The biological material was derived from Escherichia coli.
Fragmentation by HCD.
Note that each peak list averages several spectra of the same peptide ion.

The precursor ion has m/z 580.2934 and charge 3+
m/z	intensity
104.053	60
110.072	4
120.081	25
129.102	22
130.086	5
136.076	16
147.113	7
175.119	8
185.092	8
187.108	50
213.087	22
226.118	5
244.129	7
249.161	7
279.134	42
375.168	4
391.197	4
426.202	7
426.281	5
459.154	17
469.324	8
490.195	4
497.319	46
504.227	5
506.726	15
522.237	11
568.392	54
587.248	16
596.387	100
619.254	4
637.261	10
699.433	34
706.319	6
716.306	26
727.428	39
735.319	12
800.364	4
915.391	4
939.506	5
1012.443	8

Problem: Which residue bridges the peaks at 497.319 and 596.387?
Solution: The distance between the peaks is 99.068, which fits the residue mass of valine (V), 99.068.

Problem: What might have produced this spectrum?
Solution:
1. RGVLAVMPDMDKFPY	0.99

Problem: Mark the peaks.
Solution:
* 104.05 = immonium M
* 120.08 = immonium F
* 136.08 = immonium Y
* 185.09 = int(PD-CO)
* 213.09 = int(PD)
* 244.13 = int(DK)
* 249.16 = b5²⁺
* 279.13 = y2
* 375.17 = int(MDK)
* 391.20 = int(DKF)
* 426.20 = y3
* 426.28 = b4
* 459.15 = int(PDMD)
* 469.32 = a5
* 490.20 = int(DMDK)
* 497.32 = b5
* 506.73 = y8²⁺
* 522.24 = int(MDKF)
* 568.39 = a6
* 587.25 = int(PDMDK)
* 596.39 = b6
* 699.43 = a7
* 727.43 = b7
* 800.36 = y6
* 915.39 = y7
* 939.51 = b9
* 1012.44 = y8

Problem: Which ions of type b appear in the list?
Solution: b4, b5, b6, b7 and b9.

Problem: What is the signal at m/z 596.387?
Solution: What appears at m/z 596.387 is b6, namely the first 6 residues (RGVLAV), charge 1+.

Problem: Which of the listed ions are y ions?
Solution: y2, y3, y6, y7 and y8.

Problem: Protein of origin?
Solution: Polyribonucleotide nucleotidyltransferase (pnp, P05055), residues 409 to 423.